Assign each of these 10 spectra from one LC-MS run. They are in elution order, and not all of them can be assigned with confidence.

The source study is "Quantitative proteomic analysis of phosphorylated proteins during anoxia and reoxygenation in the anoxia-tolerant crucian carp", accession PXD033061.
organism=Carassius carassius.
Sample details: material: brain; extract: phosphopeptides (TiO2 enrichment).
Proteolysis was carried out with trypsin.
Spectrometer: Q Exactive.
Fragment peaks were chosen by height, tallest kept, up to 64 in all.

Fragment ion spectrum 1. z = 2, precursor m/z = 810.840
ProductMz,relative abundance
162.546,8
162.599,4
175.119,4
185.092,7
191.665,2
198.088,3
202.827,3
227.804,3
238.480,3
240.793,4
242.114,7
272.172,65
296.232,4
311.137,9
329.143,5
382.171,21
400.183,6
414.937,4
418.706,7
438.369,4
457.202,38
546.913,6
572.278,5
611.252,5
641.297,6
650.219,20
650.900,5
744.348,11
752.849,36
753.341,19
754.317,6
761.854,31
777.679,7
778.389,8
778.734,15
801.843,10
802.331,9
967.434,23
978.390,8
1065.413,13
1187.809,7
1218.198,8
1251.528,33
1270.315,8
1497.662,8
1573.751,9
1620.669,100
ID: (ac)-AAGSAGVSGHNSGSS(ph)PR
Certainty: 95%
Other possibilities: -
Peak identities:
m/z 1620.669: p
m/z 272.172: y2
m/z 457.202: b6
m/z 1251.528: b15-H3PO4
m/z 761.854: p-H3PO4++
m/z 967.434: y10-H3PO4
m/z 382.171: b5-H2O
m/z 1065.413: y10
m/z 801.843: p-H2O++
m/z 311.137: b4-H2O
m/z 802.331: p-NH3++
m/z 978.390: y9
m/z 242.114: b3
m/z 185.092: b2
m/z 754.317: y16++
m/z 641.297: y14-H3PO4++
m/z 400.183: b5
m/z 572.278: y6-H3PO4
m/z 611.252: y12++
m/z 329.143: b4
m/z 175.119: y1

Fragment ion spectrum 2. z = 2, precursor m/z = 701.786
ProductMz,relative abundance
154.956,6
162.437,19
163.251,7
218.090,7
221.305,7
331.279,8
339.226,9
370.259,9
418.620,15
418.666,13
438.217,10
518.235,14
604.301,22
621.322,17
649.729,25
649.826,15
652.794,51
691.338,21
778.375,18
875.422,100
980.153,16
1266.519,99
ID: S(ph)LSC(cam)PSSPSASSR
Certainty: 65%
Other possibilities: SLS(ph)C(cam)PSSPSASSR [25%]
The fragments leave the site open.
Peak identities, assuming the first:
m/z 875.422: y9
m/z 652.794: p-H3PO4++
m/z 604.301: y6
m/z 691.338: y7
m/z 778.375: y8
m/z 518.235: y10++
m/z 438.217: y9++

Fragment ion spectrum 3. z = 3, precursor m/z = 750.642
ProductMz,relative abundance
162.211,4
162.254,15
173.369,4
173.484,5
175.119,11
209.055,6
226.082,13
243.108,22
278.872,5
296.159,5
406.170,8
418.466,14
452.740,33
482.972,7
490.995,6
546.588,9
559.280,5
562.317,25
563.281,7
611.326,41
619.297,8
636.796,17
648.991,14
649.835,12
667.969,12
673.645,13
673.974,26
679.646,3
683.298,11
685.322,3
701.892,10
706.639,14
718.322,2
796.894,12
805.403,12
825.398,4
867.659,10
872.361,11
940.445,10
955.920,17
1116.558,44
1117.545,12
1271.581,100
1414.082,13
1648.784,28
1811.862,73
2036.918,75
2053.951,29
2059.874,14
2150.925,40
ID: NQYGS(ph)SHS(ph)LPDVQDHHIR
Certainty: 45%
Other possibilities: NQYGSS(ph)HS(ph)LPDVQDHHIR [35%]; NQYGS(ph)S(ph)HSLPDVQDHHIR [5%]
The fragments leave the site open.
Peak identities, assuming the first:
m/z 1116.558: y9
m/z 452.740: y7++
m/z 562.317: y4
m/z 243.108: b2
m/z 226.082: b2-NH3
m/z 805.403: y6
m/z 649.835: y11-H3PO4++
m/z 175.119: y1
m/z 406.170: b3

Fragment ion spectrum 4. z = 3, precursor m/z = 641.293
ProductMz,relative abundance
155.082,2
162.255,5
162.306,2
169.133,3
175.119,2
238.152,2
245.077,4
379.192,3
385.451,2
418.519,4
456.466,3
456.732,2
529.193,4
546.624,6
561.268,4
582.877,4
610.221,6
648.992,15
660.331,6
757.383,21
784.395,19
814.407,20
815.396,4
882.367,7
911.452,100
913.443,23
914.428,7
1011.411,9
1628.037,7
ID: RSVS(ph)SGLDEPGPVEQER
Certainty: 30%
Other possibilities: RSVSS(ph)GLDEPGPVEQER [30%]; RS(ph)VSSGLDEPGPVEQER [30%]
The fragments leave the site open.
Peak identities, assuming the first:
m/z 911.452: y8
m/z 913.443: b9-H3PO4
m/z 757.383: y6
m/z 814.407: y7
m/z 784.395: b8-H3PO4
m/z 1011.411: b9
m/z 882.367: b8
m/z 660.331: y5
m/z 245.077: internal DE
m/z 561.268: y4
m/z 379.192: y6++
m/z 175.119: y1
m/z 155.082: internal PG

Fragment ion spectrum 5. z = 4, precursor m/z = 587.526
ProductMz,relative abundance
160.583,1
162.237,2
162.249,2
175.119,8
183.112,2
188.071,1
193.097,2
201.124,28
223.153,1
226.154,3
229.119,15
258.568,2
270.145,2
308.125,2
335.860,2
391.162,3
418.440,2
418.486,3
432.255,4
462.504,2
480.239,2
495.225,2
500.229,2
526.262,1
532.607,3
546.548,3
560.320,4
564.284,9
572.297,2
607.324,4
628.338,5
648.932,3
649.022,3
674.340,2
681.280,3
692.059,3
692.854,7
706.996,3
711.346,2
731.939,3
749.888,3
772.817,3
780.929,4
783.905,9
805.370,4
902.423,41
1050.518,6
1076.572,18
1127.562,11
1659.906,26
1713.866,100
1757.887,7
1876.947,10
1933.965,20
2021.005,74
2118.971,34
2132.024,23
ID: VESGYFS(ph)LEKPKPEEDKER
Certainty: 95%
Other possibilities: -
Peak identities:
m/z 1713.866: y14-H3PO4
m/z 2021.005: y17-H3PO4
m/z 902.423: y7
m/z 2118.971: y17
m/z 201.124: a2
m/z 1933.965: y16-H3PO4
m/z 229.119: b2
m/z 1127.562: y9
m/z 1876.947: y15-H3PO4
m/z 783.905: y13-H3PO4++
m/z 564.284: y9++
m/z 175.119: y1
m/z 692.854: y11++
m/z 628.338: y10++
m/z 432.255: y3
m/z 805.370: y6
m/z 226.154: internal KP
m/z 706.996: y17+++
m/z 308.125: internal SGY
m/z 674.340: b12-H3PO4++

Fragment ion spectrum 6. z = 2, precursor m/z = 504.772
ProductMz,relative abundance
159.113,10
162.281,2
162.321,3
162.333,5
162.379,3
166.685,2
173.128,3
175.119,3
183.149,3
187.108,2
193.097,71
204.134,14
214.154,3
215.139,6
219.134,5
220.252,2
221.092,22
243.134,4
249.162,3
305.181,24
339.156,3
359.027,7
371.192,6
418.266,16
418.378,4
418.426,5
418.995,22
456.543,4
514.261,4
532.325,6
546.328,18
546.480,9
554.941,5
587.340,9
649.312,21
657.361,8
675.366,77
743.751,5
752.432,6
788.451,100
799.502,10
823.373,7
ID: GYLEQITGK
Certainty: 99%
Other possibilities: -
Peak identities:
m/z 788.451: y7
m/z 675.366: y6
m/z 193.097: a2
m/z 305.181: y3
m/z 221.092: b2
m/z 546.328: y5
m/z 418.266: y4
m/z 204.134: y2
m/z 657.361: y6-H2O
m/z 371.192: internal LEQ
m/z 215.139: internal IT
m/z 243.134: internal LE
m/z 187.108: y2-NH3

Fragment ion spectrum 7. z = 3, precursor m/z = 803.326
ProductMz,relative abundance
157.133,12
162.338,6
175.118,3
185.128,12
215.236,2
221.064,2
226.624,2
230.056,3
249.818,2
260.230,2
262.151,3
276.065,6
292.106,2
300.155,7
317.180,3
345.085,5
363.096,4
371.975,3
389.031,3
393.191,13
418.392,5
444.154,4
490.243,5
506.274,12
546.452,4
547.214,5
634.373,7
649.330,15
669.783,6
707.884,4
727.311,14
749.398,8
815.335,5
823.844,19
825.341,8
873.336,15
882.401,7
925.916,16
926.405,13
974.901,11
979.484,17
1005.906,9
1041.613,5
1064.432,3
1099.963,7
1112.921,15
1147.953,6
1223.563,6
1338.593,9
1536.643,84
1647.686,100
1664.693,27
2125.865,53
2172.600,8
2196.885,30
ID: IADC(cam)SVQT(ph)DDEDTEDKLMSR
Certainty: 90%
Other possibilities: IADC(cam)S(ph)VQTDDEDTEDKLMSR [10%]
The fragments leave the site open.
Peak identities, assuming the first:
m/z 1536.643: y13-H3PO4
m/z 2125.865: y18-H3PO4
m/z 2196.885: y19-H3PO4
m/z 1664.693: y14-H3PO4
m/z 979.484: y8
m/z 925.916: y16-H3PO4++
m/z 873.336: y14-NH3++
m/z 727.311: y12++
m/z 393.191: y3
m/z 506.274: y4
m/z 185.128: b2
m/z 157.133: a2
m/z 974.901: y16++
m/z 1338.593: y11
m/z 1005.906: y17-H3PO4++
m/z 749.398: y6
m/z 634.373: y5
m/z 882.401: y15-H3PO4++
m/z 300.155: b3
m/z 276.065: internal DC(cam)
m/z 669.783: y11++
m/z 1147.953: y19++
m/z 1223.563: y10
m/z 547.214: b5
m/z 490.243: y8++
m/z 345.085: internal DC(cam)S-H2O
m/z 363.096: internal DC(cam)S
m/z 175.118: y1
m/z 262.151: y2

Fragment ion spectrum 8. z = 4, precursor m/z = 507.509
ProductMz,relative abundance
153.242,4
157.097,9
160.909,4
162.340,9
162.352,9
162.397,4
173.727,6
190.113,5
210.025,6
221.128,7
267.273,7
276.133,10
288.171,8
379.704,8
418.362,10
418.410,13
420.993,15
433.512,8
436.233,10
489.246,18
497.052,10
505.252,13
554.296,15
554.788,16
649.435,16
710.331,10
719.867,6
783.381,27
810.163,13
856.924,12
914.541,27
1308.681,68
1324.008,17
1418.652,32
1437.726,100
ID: GVSAFQESLVSHRPEMPR
Certainty: 90%
Other possibilities: -
Peak identities:
m/z 1437.726: y12
m/z 1308.681: y11
m/z 554.788: y9++
m/z 505.252: y8++
m/z 856.924: y14++
m/z 276.133: internal FQ
m/z 157.097: b2

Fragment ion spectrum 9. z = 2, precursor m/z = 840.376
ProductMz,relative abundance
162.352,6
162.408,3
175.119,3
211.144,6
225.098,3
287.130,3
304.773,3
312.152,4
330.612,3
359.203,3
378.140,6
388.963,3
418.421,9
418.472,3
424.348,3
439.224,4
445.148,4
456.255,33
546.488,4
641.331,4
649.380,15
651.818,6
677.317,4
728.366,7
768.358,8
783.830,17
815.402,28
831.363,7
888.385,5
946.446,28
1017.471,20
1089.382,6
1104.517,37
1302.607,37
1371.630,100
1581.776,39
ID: LPS(ph)PTSAMSSGGAPP(ox)AR
Certainty: 95%
Other possibilities: LPS(ph)PTSAMSSGGAP(ox)PAR [5%]
The fragments leave the site open.
Peak identities, assuming the first:
m/z 1371.630: y15-H3PO4
m/z 1302.607: y14
m/z 1104.517: y12
m/z 456.255: y4
m/z 946.446: y10
m/z 815.402: y9
m/z 1017.471: y11
m/z 783.830: y16++
m/z 831.363: p-H2O++
m/z 728.366: y8
m/z 378.140: b3
m/z 651.818: y14++
m/z 211.144: b2
m/z 439.224: y4-NH3
m/z 641.331: y7
m/z 359.203: y3
m/z 175.119: y1

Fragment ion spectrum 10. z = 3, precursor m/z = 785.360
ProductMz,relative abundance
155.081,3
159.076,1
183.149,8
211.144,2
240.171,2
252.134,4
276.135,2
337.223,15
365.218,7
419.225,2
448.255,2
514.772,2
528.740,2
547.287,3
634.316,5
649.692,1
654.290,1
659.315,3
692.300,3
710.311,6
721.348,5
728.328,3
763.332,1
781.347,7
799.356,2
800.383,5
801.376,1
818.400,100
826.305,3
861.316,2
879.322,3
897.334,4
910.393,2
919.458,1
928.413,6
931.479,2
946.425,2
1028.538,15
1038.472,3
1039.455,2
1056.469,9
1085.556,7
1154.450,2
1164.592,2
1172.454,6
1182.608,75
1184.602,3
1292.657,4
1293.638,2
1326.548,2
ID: SASTS(ph)PSQAFQPGPIPSSGAGSQK
Certainty: 60%
Other possibilities: SAS(ph)TSPSQAFQPGPIPSSGAGSQK [15%]; SAST(ph)SPSQAFQPGPIPSSGAGSQK [10%]; SASTSPS(ph)QAFQPGPIPSSGAGSQK [5%]
The fragments leave the site open.
Peak identities, assuming the first:
m/z 818.400: y9
m/z 1182.608: y13
m/z 1028.538: y11
m/z 183.149: internal PI-CO
m/z 365.218: internal PGPI
m/z 1085.556: y12
m/z 1172.454: b11
m/z 634.316: y7
m/z 721.348: y8
m/z 800.383: y9-H2O
m/z 897.334: b9
m/z 1292.657: y14-H2O
m/z 252.134: internal PGP
m/z 155.081: internal PG
m/z 728.328: b8-H3PO4
m/z 659.315: internal PSQAFQ
m/z 879.322: b9-H2O
m/z 547.287: y6
m/z 826.305: b8
m/z 276.135: internal FQ
m/z 1326.548: b13
m/z 931.479: y10
m/z 799.356: b9-H3PO4
m/z 419.225: y4
m/z 211.144: internal PI
m/z 946.425: b10-H3PO4
m/z 514.772: y11++
m/z 1293.638: y14-NH3
m/z 1154.450: b11-H2O
m/z 1164.592: y13-H2O
m/z 801.376: y9-NH3
m/z 159.076: b2